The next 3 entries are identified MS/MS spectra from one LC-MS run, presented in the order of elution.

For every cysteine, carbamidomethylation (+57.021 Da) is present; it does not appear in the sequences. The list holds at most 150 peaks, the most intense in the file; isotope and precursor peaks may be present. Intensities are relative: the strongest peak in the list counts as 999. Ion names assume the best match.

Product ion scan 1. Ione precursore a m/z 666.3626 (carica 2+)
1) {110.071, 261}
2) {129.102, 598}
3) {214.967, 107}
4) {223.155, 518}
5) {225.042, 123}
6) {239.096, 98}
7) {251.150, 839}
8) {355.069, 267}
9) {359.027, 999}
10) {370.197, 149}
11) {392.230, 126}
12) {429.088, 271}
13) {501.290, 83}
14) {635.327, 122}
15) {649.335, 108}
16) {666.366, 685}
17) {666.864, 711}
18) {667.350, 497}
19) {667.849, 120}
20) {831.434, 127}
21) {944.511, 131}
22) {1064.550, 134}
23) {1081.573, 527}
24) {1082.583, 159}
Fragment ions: y7 at 831.43 | y8 at 944.51 | y9 at 1081.57 | b2 at 251.15 | b4 at 501.29 | y1-H2O at 129.10 | y9-NH3 at 1064.55 | b3-H2O at 370.20 | a2 at 223.16 | imm H at 110.07 | y9 M+1 at 1082.58
Putative peptide: HLHLTQLNNNK - 0.90
Calculated mass: 1330.7106 Da; Share of listed intensity explained: 45%; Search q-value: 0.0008

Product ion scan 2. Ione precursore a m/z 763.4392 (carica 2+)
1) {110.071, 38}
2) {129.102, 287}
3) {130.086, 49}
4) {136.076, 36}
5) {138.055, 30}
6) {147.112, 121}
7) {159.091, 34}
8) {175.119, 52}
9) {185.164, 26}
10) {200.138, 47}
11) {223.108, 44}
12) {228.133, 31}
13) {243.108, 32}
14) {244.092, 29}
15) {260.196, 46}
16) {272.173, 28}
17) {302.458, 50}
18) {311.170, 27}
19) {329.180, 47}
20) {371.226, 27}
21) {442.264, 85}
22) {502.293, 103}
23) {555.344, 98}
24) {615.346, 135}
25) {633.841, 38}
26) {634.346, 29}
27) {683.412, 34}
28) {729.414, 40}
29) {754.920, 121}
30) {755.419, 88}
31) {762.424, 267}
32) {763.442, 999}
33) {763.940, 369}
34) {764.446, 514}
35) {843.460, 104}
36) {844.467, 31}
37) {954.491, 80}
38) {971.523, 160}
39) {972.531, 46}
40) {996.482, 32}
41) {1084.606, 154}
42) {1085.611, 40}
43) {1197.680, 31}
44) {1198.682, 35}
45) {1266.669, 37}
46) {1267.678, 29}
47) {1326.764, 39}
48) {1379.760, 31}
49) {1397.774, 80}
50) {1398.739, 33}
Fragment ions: y1 at 147.11 | y2 at 260.20 | y4 at 502.29 | y6 at 729.41 | y7 at 843.46 | y8 at 971.52 | y9 at 1084.61 | y10 at 1197.68 | y12 at 1397.77 | b2 at 200.14 | b3 at 329.18 | b4 at 442.26 | b5 at 555.34 | b6 at 683.41 | b11 at 1266.67 | b11++ at 633.84 | b12 at 1379.76 | y1-H2O at 129.10 | y1-NH3 at 130.09 | y3-NH3 at 371.23 | y8-NH3 at 954.49 | b3-H2O at 311.17 | p-NH3++ at 754.92 | NL internal at 228.13 | QN internal at 243.11 | b11++ M+1 at 634.35 | p-NH3++ M+1 at 755.42 | y7 M+1 at 844.47 | y8 M+1 at 972.53 | y9 M+1 at 1085.61 | y10 M+1 at 1198.68 | b11 M+1 at 1267.68
Putative peptide: KAELLQNNLNQIK - 0.99
Calculated mass: 1524.8624 Da; Share of listed intensity explained: 45%; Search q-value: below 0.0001

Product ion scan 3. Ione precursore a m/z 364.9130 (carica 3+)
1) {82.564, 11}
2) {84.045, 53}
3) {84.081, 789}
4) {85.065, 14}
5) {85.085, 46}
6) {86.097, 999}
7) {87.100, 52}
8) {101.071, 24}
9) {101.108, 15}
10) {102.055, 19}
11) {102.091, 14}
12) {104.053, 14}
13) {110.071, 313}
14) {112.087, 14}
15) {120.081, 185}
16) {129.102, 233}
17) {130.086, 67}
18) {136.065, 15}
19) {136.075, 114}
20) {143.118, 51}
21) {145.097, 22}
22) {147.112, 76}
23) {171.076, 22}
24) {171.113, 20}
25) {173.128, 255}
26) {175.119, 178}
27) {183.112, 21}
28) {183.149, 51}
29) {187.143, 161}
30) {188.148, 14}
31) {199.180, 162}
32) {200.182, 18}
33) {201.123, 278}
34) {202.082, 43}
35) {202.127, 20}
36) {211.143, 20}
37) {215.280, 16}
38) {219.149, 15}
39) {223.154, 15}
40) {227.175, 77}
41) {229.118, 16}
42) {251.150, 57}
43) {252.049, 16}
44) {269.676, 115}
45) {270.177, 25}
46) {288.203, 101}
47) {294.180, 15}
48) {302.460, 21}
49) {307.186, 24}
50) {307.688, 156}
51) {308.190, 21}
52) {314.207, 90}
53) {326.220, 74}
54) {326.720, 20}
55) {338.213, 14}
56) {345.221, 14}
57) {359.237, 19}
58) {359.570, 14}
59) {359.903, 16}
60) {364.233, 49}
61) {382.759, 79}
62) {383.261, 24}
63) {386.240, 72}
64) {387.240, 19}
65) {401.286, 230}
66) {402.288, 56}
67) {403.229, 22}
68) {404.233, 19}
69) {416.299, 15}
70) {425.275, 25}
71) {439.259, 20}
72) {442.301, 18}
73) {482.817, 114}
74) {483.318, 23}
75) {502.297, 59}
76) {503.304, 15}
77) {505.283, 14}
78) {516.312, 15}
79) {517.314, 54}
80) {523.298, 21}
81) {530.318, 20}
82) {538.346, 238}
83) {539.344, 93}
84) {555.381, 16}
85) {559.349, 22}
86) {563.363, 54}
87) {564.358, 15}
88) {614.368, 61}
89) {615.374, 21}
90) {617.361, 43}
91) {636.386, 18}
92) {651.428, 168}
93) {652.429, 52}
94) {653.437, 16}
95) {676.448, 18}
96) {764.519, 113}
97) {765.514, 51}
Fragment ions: y1 at 175.12 | y2 at 288.20 | y3 at 401.29 | y4 at 538.35 | y4++ at 269.68 | y5 at 651.43 | y5++ at 326.22 | y6 at 764.52 | y6++ at 382.76 | y8++ at 482.82 | b4 at 442.30 | b5 at 555.38 | b4-NH3 at 425.28 | b6-NH3++ at 338.21 | a1 at 101.11 | p-NH3+++ at 359.24 | SL-CO internal at 173.13 | SL-H2O internal at 183.11 | LL-CO internal at 199.18 | SL internal at 201.12 | LH-CO internal at 223.15 | LL internal at 227.18 | LH internal at 251.15 | SLL internal at 314.21 | LLH internal at 364.23 | imm K-NH3 at 84.08 | imm L/I at 86.10 | imm H at 110.07 | imm R-NH3 at 112.09 | imm K-NH3 M+1 at 85.09 | imm L/I M+1 at 87.10 | LL-CO internal M+1 at 200.18 | SL internal M+1 at 202.13 | y4++ M+1 at 270.18 | y5++ M+1 at 326.72 | p-NH3+++ M+1 at 359.57 | p-NH3+++ M+2 at 359.90 | y6++ M+1 at 383.26 | y3 M+1 at 402.29 | y8++ M+1 at 483.32 | y4 M+1 at 539.34 | y5 M+1 at 652.43 | y5 M+2 at 653.44
Putative peptide: KSLLLHLLR - 0.99
Calculated mass: 1091.7179 Da; Share of listed intensity explained: 70%; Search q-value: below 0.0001

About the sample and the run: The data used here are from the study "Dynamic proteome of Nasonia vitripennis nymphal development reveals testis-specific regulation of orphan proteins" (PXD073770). The sample analysed here came from Nasonia vitripennis. Proteins were subjected to digestion with trypsin. Acquired on Q Exactive HF.